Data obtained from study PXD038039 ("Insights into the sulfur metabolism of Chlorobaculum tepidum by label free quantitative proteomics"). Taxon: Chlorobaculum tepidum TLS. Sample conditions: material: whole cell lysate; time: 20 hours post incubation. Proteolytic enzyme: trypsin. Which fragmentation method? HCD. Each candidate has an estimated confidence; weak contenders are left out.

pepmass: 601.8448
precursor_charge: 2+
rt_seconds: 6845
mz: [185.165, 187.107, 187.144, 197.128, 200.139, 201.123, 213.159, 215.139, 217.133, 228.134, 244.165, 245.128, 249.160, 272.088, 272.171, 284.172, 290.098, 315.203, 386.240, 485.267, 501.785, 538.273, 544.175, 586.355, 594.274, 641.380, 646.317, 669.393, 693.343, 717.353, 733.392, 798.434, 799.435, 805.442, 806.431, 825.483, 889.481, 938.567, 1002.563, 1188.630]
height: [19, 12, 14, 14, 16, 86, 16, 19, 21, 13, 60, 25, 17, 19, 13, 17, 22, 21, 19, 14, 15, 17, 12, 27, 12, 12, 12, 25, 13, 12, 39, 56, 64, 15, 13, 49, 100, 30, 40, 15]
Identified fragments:
244.165: y2
315.203: y3
386.240: y4
586.355: y6
733.392: y7
889.481: y9
1002.563: y10
501.785: y10(2+)
201.123: b2
669.393: y7-CH4SO
825.483: y9-CH4SO
938.567: y10-CH4SO
799.435: b8-H2O
Best candidate: SIIGVM[+15.9949]SLAAPK - 0.99
Chemical formula: C53H95N13O16S; Calculated monoisotopic mass: 1201.6740 Da; Error: +0.8 ppm; Bond coverage: 7 of 11; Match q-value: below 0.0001; Source protein: Phosphocarrier protein HPr (ptsH, Q8KAF1); Residues: 46-57; Species: Chlorobaculum tepidum; Precursor neutral mass: 1201.675 Da; Order not fixed by the main ion series: S1-I2, G4-V5, S7-L8, P11-K12